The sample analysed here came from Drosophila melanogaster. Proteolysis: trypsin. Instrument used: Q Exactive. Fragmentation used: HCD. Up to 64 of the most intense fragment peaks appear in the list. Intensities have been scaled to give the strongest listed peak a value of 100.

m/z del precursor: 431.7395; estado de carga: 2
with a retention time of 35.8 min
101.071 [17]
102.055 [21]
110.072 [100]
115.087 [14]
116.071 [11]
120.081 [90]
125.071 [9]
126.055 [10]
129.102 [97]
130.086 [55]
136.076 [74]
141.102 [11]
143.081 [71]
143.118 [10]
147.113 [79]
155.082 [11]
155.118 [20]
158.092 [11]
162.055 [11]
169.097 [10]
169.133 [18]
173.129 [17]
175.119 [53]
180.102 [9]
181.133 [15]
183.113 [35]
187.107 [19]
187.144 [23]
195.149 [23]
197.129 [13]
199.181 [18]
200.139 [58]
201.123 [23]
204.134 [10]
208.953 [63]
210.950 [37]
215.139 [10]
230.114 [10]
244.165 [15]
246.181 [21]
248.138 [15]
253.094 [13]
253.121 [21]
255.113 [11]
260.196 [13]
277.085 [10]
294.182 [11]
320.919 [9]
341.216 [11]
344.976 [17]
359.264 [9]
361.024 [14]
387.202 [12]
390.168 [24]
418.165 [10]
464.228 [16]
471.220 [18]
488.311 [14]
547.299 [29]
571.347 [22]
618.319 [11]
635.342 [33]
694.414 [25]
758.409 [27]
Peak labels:
- y1 +K, 147.113
- y2 +V, 246.181
- y3 +I, 359.264
- y4 +E, 488.311
- y5 +M(+15.99), 635.342
- y1-H2O, 129.102
- y1-NH3, 130.086
- y5-CH4SO, 571.347
- y5-NH3, 618.319
- a2, 200.139
- imm. E, 102.055
Top candidate: NLM(+15.99)EIVK
P(correct): 99%
Modifications: oxidation on M3
Formula: C37H67N9O12S
Theoretical neutral mass: 861.4630 Da
Precursor mass error: +1.7 ppm
Backbone bonds with an ion: 5 of 6
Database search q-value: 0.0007
Neutral mass: 861.464 Da